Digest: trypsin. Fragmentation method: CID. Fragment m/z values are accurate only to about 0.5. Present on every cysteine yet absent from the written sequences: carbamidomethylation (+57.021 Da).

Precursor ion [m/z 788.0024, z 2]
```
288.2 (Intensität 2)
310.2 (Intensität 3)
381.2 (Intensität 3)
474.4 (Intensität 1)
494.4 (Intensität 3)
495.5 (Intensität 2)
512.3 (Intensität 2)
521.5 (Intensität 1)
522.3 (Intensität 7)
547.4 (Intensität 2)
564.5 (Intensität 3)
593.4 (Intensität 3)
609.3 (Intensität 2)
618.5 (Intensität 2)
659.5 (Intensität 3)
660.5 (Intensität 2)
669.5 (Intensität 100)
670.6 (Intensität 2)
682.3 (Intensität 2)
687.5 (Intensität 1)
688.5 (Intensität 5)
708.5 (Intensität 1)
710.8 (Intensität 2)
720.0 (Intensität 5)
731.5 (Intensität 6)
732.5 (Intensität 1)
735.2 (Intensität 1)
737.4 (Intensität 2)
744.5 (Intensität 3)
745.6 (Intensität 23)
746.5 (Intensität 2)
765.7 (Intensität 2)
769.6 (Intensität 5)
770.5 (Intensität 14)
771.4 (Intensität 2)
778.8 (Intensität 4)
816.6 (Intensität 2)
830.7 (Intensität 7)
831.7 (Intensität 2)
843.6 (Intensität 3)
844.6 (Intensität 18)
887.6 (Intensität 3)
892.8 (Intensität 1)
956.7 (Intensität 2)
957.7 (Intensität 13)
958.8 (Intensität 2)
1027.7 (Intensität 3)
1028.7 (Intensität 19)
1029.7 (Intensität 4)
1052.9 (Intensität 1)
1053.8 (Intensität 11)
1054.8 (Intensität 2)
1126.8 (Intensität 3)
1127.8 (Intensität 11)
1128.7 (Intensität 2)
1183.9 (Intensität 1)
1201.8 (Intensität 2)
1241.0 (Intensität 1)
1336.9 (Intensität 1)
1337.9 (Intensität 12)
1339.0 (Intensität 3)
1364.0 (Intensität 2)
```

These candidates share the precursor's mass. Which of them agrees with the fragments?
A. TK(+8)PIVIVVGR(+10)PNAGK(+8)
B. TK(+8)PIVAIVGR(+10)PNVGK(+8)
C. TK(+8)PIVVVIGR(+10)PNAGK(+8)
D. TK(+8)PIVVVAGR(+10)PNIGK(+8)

TK(+8)PIVAIVGR(+10)PNVGK(+8), labeled B.

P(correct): 0.99
Explained peaks: 522.3 = y(5) | 688.5 = y(6) | 745.6 = y(7) | 844.6 = y(8) | 957.7 = y(9) | 1028.7 = y(10) | 1127.8 = y(11) | 564.5 = y(11)^2+ | 1337.9 = y(13) | 669.5 = y(13)^2+ | 618.5 = b(6) | 731.5 = b(7) | 830.7 = b(8) | 887.6 = b(9) | 1053.8 = b(10) | 732.5 = b(7) M+1 | 746.5 = y(7) M+1 | 831.7 = b(8) M+1 | 958.8 = y(9) M+1 | 1029.7 = y(10) M+1 | 1054.8 = b(10) M+1 | 1128.7 = y(11) M+1 | 1339.0 = y(13) M+1